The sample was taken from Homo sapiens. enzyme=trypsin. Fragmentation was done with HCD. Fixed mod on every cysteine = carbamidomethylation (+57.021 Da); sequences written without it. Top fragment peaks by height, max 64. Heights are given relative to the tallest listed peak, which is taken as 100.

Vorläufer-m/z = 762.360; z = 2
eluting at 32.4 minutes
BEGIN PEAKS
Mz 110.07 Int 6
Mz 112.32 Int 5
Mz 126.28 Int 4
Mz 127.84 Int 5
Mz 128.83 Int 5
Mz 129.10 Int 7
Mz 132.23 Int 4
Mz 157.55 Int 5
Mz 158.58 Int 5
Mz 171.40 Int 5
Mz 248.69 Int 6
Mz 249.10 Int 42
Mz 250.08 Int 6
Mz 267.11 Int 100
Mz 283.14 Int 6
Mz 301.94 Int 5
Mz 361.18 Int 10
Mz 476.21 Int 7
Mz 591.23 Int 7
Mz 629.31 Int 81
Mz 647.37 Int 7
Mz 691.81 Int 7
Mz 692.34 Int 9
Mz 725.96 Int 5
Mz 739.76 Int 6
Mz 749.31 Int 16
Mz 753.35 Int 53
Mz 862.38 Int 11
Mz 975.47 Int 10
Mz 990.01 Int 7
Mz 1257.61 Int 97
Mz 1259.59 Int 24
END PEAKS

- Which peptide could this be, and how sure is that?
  {"EHPGQLLSADDGER": "99%"}

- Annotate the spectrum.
  361.18 y3 +GER | 476.21 y4 +D | 591.23 y5 +D | 749.31 y7 +SA | 862.38 y8 +L | 975.47 y9 +L | 1257.61 y12 +PGQ | 629.31 y12++ | 267.11 b2 +EH | 249.10 b2-H2O | 753.35 precursor-H2O++ | 283.14 PGQ internal | 110.07 Imm-H